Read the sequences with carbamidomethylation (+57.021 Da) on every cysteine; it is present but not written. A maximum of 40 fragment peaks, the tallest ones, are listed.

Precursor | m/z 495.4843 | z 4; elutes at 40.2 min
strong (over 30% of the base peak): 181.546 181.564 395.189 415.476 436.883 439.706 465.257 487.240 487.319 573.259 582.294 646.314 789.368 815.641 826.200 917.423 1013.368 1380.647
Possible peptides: {"NKSNEDQSM(ox)GNWQIRR": "highly likely, 90%"}
PTMs: oxidation on M9
Chemical formula: C79H127N29O29S
Theoretical neutral mass: 1977.9075 Da
Error: +0.3 ppm
Intensity explained: 23%
Bond coverage: 4 of 15
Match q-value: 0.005
From protein: Prelamin-A/C (Lmna, P48678)
Taxon: Mus musculus
Measured neutral mass: 1977.908 Da
Order not shown by the fragments: N1-E5, S8-M9, G10-R16
Peaks accounted for: 465.257 -> y7++; 573.259 -> b5; 582.294 -> y9++; 646.314 -> y10++

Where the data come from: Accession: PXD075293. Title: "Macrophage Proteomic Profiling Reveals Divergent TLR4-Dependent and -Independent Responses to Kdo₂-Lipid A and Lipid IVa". Species of origin: Mus musculus. The proteins had been digested by trypsin. Acquisition details: instrument LTQ Orbitrap Elite, fragmentation HCD.